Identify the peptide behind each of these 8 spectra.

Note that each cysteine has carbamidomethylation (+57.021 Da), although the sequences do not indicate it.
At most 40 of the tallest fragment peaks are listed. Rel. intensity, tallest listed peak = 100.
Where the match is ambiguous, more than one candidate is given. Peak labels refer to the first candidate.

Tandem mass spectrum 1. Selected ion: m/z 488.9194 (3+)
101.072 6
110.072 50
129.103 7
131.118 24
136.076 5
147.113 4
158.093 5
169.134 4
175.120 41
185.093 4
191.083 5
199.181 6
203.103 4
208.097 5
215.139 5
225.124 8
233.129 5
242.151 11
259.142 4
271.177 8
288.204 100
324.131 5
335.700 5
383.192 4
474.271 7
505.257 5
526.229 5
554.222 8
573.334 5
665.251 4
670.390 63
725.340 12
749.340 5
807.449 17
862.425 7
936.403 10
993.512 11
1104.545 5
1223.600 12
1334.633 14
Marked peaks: 101.072 immonium Q | 110.072 immonium H | 158.093 y1-NH3 | 175.120 y1 | 225.124 b2-NH3 | 242.151 b2 | 271.177 y2-NH3 | 288.204 y2 | 324.131 internal GEH | 335.700 y6(2+) | 383.192 internal PVAD | 474.271 y4 | 573.334 y5 | 670.390 y6 | 807.449 y7 | 993.512 y9 | 1104.545 y10-H2O | 1223.600 y11 | 1334.633 y12-NH3
Suggested sequence: LQTEGEHPVADLR [99%]
Theoretical neutral mass: 1463.7369 Da; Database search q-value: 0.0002; Order taken from the database: L1-Q2, T3-E4, G5-E6, A10-D11

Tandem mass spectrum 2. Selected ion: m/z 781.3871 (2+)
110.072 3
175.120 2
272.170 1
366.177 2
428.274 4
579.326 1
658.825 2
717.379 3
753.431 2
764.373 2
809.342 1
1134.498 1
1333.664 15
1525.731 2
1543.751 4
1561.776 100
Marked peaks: 110.072 immonium H | 175.120 y1 | 272.170 y2 | 366.177 b3 | 428.274 y3 | 579.326 internal PLDRP | 658.825 y12-NH3(2+) | 753.431 y6 | 809.342 b8 | 1134.498 b11 | 1333.664 y12 | 1561.776 precursor
Suggested sequence: LDHAGGEEPLDRPR [90%]
Theoretical neutral mass: 1560.7645 Da; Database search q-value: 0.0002; Order taken from the database: L1-D2, A4-E8, P9-D11

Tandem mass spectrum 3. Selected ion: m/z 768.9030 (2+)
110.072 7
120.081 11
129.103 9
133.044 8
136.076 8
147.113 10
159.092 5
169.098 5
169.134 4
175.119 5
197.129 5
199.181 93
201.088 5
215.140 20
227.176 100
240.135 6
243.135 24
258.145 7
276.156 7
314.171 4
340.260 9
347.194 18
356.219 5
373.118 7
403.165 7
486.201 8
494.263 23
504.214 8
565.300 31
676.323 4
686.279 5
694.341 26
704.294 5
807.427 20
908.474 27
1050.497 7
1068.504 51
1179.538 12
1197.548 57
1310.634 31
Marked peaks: 120.081 immonium F | 129.103 y1-H2O | 133.044 immonium C(cam) | 147.113 y1 | 197.129 internal TL-H2O | 199.181 a2 | 201.088 internal EA | 215.140 internal TL | 227.176 b2 | 243.135 internal IE | 258.145 y2-H2O | 276.156 y2 | 314.171 internal LEA | 340.260 b3 | 347.194 y3 | 356.219 internal LIE | 403.165 internal IEC | 494.263 y4 | 504.214 internal IECT | 565.300 y5 | 694.341 y6 | 807.427 y7 | 908.474 y8 | 1050.497 y9-H2O | 1068.504 y9 | 1179.538 y10-H2O | 1197.548 y10 | 1310.634 y11
Suggested sequence: LLIECTLEAFAEK [99%]
Theoretical neutral mass: 1535.7905 Da; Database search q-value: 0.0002; Order taken from the database: none

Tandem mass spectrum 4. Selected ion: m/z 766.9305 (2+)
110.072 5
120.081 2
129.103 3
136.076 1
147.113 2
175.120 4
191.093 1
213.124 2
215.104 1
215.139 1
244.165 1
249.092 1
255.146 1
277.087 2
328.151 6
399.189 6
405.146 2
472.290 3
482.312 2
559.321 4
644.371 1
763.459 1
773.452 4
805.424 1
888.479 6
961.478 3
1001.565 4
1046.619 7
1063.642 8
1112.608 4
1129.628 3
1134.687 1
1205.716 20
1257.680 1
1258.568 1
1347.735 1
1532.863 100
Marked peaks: 175.120 y1 | 213.124 b2 | 255.146 y2-NH3 | 328.151 b3 | 399.189 b4 | 482.312 y4 | 763.459 y7-NH3 | 1046.619 y10-NH3 | 1063.642 y10 | 1134.687 y11 | 1205.716 y12 | 1532.863 precursor
Suggested sequence: (ac)-AVDAAPSVAARPIPR [90%]
Theoretical neutral mass: 1531.8471 Da; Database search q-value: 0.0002; Order taken from the database: A1-V2, P6-R11, P12-P14

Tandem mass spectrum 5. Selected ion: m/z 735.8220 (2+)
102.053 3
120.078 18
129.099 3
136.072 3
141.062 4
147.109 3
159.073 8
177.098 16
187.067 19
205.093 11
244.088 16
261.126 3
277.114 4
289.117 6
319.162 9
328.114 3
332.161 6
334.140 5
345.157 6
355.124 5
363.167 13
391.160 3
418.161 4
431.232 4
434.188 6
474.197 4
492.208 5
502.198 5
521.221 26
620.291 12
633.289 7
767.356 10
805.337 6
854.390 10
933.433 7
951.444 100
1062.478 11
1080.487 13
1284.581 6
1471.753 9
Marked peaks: 319.162 y3 | 332.161 internal PSF | 334.140 internal EGF | 363.167 a4 | 391.160 b4 | 431.232 internal PSFV | 434.188 y4 | 502.198 b5-H2O | 521.221 y5 | 620.291 y6 | 633.289 internal PSFVSD | 767.356 y7 | 854.390 y8 | 933.433 y9-H2O | 951.444 y9 | 1062.478 y10-H2O | 1080.487 y10 | 1284.581 y12
Suggested sequence: GEGFEPSFVSDGDK [99%]
Theoretical neutral mass: 1469.6311 Da; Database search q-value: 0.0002; Order taken from the database: G1-E2, G3-F4, G12-K14

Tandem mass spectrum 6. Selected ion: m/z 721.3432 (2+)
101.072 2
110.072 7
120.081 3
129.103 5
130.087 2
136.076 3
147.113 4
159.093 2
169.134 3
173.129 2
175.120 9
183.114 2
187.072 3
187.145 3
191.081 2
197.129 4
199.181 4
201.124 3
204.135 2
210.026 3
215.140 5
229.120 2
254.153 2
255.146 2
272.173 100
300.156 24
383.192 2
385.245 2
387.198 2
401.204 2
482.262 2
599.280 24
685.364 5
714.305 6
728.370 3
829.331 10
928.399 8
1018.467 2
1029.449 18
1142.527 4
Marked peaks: 173.129 internal TV-CO | 175.120 y1 | 183.114 internal TV-H2O | 187.072 b2 | 187.145 internal IT-CO | 197.129 internal IT-H2O | 201.124 internal TV | 215.140 internal IT | 229.120 internal DI | 255.146 y2-NH3 | 272.173 y2 | 300.156 b3 | 387.198 y3 | 599.280 y5 | 714.305 y6 | 829.331 y7 | 928.399 y8 | 1029.449 y9 | 1142.527 y10
Suggested sequence: ADIITVDDPDDPR [99%]
Theoretical neutral mass: 1440.6733 Da; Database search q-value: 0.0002; Order taken from the database: A1-D2, P9-D10

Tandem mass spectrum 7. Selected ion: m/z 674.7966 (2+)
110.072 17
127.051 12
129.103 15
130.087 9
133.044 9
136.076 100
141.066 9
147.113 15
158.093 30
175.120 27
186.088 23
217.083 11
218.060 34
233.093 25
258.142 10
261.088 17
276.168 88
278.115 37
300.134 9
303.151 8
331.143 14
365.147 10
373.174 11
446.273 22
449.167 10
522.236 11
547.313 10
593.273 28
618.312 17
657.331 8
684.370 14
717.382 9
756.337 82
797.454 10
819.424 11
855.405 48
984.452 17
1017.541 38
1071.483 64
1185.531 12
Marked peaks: 136.076 immonium Y | 158.093 y1-NH3 | 175.120 y1 | 217.083 internal SE | 261.088 b2-NH3 | 276.168 y2 | 278.115 b2 | 365.147 b3 | 522.236 y4 | 593.273 y5 | 756.337 y6 | 855.405 y7 | 984.452 y8 | 1071.483 y9 | 1185.531 y10
Suggested sequence: YNSEVYAMDTR [99%]
Theoretical neutral mass: 1347.5765 Da; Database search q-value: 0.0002; Order taken from the database: M8-D9

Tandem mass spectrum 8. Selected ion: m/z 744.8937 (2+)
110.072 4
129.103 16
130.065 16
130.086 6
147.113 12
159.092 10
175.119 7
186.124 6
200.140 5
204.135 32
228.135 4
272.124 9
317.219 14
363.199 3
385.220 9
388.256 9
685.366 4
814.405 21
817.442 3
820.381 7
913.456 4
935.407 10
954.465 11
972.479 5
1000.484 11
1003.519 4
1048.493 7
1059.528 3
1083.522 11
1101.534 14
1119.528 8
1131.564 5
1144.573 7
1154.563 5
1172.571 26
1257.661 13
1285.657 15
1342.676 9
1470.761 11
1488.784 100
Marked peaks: 129.103 y1-H2O | 130.086 y1-NH3 | 147.113 y1 | 159.092 immonium W | 186.124 y2-H2O | 204.135 y2 | 317.219 y3 | 385.220 b3 | 388.256 y4 | 685.366 b6 | 814.405 b7 | 1000.484 b8 | 1083.522 b9-H2O | 1101.534 b9 | 1144.573 a10 | 1154.563 b10-H2O | 1172.571 b10 | 1257.661 a11 | 1285.657 b11 | 1342.676 b12 | 1488.784 precursor
Suggested sequence: RLDQTAEWTALGK [99%]
Theoretical neutral mass: 1487.7732 Da; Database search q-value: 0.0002; Order taken from the database: R1-D3, Q4-A6

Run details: Derived from Streptomyces rimosus subsp. rimosus. The proteins underwent trypsin digestion. The spectra were recorded on Q Exactive HF. Fragment m/z values are singly charged equivalents where a charge could be assigned, and as recorded otherwise.